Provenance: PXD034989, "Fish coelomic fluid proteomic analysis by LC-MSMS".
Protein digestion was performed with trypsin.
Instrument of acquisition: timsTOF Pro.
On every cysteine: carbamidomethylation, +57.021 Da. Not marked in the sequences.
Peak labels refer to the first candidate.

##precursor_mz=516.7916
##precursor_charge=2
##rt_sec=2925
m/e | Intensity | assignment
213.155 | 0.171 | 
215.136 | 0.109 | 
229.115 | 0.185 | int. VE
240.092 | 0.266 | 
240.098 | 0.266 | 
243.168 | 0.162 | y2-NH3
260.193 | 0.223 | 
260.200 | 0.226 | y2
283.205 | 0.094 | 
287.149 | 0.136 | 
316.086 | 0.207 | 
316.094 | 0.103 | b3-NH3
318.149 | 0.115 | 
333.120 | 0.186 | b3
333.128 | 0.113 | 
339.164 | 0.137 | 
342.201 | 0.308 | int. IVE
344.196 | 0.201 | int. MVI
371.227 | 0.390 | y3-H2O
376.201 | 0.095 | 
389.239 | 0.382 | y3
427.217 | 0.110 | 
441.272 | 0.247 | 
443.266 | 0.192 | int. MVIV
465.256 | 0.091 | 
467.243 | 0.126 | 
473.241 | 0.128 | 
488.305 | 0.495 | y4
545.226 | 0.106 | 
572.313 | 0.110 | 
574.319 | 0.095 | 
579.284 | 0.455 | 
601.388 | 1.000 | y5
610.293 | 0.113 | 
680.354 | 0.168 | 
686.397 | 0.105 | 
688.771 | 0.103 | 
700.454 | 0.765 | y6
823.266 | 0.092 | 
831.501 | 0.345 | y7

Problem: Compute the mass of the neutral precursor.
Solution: 1031.569 Da; that is (m/z − 1.00728) times 2.

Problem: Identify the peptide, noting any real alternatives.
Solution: SNMVIVEIK (almost certain)